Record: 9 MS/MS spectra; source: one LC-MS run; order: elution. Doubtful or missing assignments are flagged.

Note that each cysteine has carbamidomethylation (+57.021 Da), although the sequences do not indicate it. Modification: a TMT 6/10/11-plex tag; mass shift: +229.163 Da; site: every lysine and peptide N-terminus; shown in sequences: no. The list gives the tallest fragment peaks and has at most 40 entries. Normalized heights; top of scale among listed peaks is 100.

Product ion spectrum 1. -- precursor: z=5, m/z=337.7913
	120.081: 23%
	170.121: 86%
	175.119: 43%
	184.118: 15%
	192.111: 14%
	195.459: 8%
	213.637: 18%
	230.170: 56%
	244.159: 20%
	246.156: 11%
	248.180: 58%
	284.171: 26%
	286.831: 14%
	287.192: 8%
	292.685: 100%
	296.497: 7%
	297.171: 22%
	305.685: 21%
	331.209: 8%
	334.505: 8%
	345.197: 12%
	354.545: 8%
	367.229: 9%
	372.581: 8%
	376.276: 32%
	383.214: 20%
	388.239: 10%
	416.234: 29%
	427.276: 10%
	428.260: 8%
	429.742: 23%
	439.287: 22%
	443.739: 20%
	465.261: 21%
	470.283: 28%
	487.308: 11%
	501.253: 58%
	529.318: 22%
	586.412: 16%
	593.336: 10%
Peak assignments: 175.12 y1, 487.31 y4, 244.16 y4^2+, 292.69 y5^2+, 195.46 y5^3+, 305.69 b3^2+, 443.74 b5^2+, 501.25 b6^2+, 334.51 b6^3+, 470.28 y4-17, 284.17 y5-17^2+, 593.34 b3-17, 297.17 b3-17^2+, 120.08 imm. F, 230.17 whole tag
Interpretation: SHRFEDVPGVRR via the M+1 peak (very strong, 98%)

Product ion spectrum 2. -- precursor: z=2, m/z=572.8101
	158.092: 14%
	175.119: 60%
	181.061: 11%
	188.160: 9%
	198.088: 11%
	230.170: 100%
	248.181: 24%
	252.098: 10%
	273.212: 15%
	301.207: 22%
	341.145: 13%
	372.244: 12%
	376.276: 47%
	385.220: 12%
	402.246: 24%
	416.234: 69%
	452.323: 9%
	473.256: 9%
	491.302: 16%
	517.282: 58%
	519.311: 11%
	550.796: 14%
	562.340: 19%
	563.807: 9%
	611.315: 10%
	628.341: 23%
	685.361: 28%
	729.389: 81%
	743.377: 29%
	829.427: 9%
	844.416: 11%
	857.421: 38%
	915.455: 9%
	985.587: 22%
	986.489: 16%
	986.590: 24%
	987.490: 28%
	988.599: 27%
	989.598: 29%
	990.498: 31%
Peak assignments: 175.12 y1, 402.25 y3, 628.34 y5, 729.39 y6, 844.42 y7, 301.21 b1, 416.23 b2, 517.28 b3, 743.38 b5, 857.42 b6, 158.09 y1-17, 385.22 y3-17, 611.32 y5-17, 273.21 a1, 829.43 a6, 563.81 precursor-18^2+, 341.15 internal PEN, 230.17 whole tag
Interpretation: ADTPENLR (very strong, 99%)

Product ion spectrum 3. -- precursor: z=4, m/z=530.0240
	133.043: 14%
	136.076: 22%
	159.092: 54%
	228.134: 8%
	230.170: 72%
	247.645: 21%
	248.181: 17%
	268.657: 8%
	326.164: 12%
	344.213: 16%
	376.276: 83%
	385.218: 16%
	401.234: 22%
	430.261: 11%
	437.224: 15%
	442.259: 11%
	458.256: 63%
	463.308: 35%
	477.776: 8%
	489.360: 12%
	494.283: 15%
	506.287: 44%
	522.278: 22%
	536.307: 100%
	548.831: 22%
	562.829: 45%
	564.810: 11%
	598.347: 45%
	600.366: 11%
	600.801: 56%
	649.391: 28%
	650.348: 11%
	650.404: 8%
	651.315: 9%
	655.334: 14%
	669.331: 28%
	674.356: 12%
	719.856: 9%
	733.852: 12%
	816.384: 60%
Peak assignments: 376.28 y1, 536.31 y2, 268.66 y2^2+, 649.39 y3, 344.21 b1, 401.23 b2, 458.26 b3, 816.38 b6, 600.80 b9^2+, 669.33 b10^2+, 733.85 b11^2+, 430.26 a3, 385.22 internal DIR, 522.28 internal IRDH, 133.04 imm. C(cam), 159.09 imm. W, 230.17 whole tag
Interpretation: NGGWGDIRDHELCK via the M+2 peak (strong, 90%)

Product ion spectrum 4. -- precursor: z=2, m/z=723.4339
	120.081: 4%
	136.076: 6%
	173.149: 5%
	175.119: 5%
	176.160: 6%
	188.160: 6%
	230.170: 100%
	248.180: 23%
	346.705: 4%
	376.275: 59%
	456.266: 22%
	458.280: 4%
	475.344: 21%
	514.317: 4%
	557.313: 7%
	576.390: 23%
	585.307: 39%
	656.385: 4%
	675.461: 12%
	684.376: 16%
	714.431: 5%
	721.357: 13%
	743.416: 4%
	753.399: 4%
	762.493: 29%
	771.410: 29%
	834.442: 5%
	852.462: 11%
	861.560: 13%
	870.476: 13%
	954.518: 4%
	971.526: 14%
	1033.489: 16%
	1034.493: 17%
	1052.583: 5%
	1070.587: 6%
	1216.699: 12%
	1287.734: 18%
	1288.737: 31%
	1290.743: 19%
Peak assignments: 376.28 y1, 475.34 y2, 576.39 y3, 675.46 y4, 762.49 y5, 861.56 y6, 456.27 b2, 585.31 b3, 684.38 b4, 771.41 b5, 870.48 b6, 971.53 b7, 1070.59 b8, 753.40 b5-18, 852.46 b6-18, 1052.58 b8-18, 557.31 a3, 656.39 a4, 743.42 a5, 714.43 precursor-18^2+, 230.17 whole tag
Interpretation: PEEVSVTVK (very strong, 99%)

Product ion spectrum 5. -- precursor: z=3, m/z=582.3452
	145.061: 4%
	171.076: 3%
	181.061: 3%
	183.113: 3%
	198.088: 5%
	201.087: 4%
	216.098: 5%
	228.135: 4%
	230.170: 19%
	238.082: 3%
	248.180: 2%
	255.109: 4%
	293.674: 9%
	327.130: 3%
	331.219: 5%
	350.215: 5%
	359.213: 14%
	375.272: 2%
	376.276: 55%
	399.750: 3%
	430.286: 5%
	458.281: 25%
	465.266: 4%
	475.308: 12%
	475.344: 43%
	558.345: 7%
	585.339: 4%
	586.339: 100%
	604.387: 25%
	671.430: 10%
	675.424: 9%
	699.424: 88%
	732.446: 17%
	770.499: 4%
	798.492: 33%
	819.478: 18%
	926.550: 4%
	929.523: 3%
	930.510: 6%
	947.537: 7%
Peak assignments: 376.28 y1, 475.34 y2, 604.39 y3, 675.42 y4, 732.45 y5, 819.48 y6, 947.54 y7, 359.21 b1, 458.28 b2, 586.34 b3, 699.42 b4, 798.49 b5, 926.55 b6, 929.52 y7-18, 930.51 y7-17, 465.27 y7-18^2+, 331.22 a1, 430.29 a2, 558.35 a3, 671.43 a4, 770.50 a5, 145.06 internal SG, 198.09 internal QS-18, 201.09 internal AE, 216.10 internal QS, 228.14 internal VQ, 230.17 whole tag
Interpretation: EVQLVQSGAEVK (very strong, 99%)

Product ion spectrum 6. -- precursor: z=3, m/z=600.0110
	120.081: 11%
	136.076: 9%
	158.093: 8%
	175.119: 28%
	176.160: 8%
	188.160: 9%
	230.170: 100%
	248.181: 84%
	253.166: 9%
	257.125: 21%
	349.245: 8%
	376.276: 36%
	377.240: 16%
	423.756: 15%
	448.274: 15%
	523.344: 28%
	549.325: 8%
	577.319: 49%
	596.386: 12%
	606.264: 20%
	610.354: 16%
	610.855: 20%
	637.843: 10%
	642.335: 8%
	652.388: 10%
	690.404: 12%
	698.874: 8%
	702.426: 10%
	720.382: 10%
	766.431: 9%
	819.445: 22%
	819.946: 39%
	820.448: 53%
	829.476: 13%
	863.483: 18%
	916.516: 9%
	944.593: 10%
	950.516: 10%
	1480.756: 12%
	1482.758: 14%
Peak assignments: 376.28 y1, 523.34 y2, 652.39 y3, 766.43 y4, 863.48 y5, 950.52 y6, 610.35 y8^2+, 377.24 b1, 448.27 b2, 577.32 b3, 690.40 b4, 423.76 b5^2+, 829.48 b5-17, 916.52 b6-17, 349.25 a1, 549.33 a3, 120.08 imm. F, 230.17 whole tag, 610.86 y8^2+ 13C
Interpretation: FAELRSPNEFK via the M+2 peak (very strong, 99%)

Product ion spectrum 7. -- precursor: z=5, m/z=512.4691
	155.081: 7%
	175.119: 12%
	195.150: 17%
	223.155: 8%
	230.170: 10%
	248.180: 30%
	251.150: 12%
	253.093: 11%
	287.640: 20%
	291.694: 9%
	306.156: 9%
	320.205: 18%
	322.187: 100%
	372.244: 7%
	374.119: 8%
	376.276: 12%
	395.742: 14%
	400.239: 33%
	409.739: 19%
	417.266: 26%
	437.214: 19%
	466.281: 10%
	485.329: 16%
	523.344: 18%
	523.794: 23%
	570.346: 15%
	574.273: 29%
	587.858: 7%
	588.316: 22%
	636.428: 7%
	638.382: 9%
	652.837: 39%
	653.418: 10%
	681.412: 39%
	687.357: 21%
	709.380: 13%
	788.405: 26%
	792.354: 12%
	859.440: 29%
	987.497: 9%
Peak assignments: 175.12 y1, 322.19 y2, 437.21 y3, 574.27 y4, 287.64 y4^2+, 687.36 y5, 788.41 y6, 859.44 y7, 987.50 y8, 400.24 b2, 372.24 a2, 155.08 internal PG, 223.16 internal HL-28, 251.15 internal HL, 253.09 internal HD, 306.16 internal PAH, 374.12 internal DEE, 230.17 whole tag
Interpretation: GP[+15.9949]PGLPAHLDEELQATLHDFR (very weak, 20%); or GPP[+15.9949]GLPAHLDEELQATLHDFR (very weak, 15%); or something else (moderate, 65%)
The peaks do not settle the modification site.

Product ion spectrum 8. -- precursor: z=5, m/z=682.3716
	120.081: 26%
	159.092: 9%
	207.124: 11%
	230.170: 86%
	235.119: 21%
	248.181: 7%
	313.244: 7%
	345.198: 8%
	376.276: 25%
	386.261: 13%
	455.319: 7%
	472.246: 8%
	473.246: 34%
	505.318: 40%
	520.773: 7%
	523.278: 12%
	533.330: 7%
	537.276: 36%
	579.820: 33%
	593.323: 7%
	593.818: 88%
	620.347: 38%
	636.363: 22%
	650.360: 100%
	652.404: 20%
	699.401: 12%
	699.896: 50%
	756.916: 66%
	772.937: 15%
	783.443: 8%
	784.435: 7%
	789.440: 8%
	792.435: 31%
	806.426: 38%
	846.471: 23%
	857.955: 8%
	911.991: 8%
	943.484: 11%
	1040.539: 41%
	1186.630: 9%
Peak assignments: 376.28 y1, 505.32 y2, 620.35 y3, 806.43 y4, 943.48 y5, 472.25 y5^2+, 1040.54 y6, 520.77 y6^2+, 699.40 y7^2+, 772.94 y8^2+, 846.47 y9^2+, 911.99 y10^2+, 593.32 y21^5+, 345.20 b1, 473.25 b6^2+, 537.28 b8^2+, 1186.63 b9, 593.82 b9^2+, 650.36 b10^2+, 699.90 b11^2+, 756.92 b12^2+, 792.44 b13^2+, 857.96 b14^2+, 789.44 b17^3+, 207.12 internal PH-28, 235.12 internal PH, 455.32 internal KP, 652.40 internal FFK, 783.44 internal MFFK, 120.08 imm. F, 159.09 imm. W, 230.17 whole tag
Interpretation: DVERTDGALLVNAMFFKPHWDEK via the M+2 peak (very strong, 99%)

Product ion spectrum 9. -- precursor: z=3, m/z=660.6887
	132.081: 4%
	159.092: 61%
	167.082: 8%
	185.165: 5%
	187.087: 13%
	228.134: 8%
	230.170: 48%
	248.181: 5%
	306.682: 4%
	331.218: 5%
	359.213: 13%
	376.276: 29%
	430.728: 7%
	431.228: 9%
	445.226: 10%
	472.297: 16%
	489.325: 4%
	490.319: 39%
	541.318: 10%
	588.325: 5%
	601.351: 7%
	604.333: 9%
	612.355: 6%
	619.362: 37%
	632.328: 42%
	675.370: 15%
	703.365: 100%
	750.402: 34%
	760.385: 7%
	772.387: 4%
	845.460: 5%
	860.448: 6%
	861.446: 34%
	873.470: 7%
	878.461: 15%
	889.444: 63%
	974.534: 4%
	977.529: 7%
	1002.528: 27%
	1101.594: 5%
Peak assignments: 376.28 y1, 490.32 y2, 619.36 y3, 750.40 y4, 878.46 y5, 977.53 y6, 359.21 b1, 472.30 b2, 632.33 b3, 703.37 b4, 889.44 b5, 1002.53 b6, 1101.59 b7, 601.35 y3-18, 860.45 y5-18, 430.73 y5-18^2+, 331.22 a1, 604.33 a3, 675.37 a4, 861.45 a5, 974.53 a6, 228.13 internal VQ, 159.09 imm. W, 230.17 whole tag, 431.23 y5-18^2+ 13C
Interpretation: ELCAWLVQMENK via the M+1 peak (very strong, 99%)

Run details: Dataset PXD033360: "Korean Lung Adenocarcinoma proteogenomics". This one is from Homo sapiens. Recorded for this sample: material: lung tissue; clinical group: never-smoker lung adenocarcinoma without EGFR or ALK alteration; extract: tryptic peptides, high-pH reversed-phase fraction, global proteome; fraction: 10. Digestion protease: trypsin. Acquisition details: instrument Q Exactive, fragmentation HCD.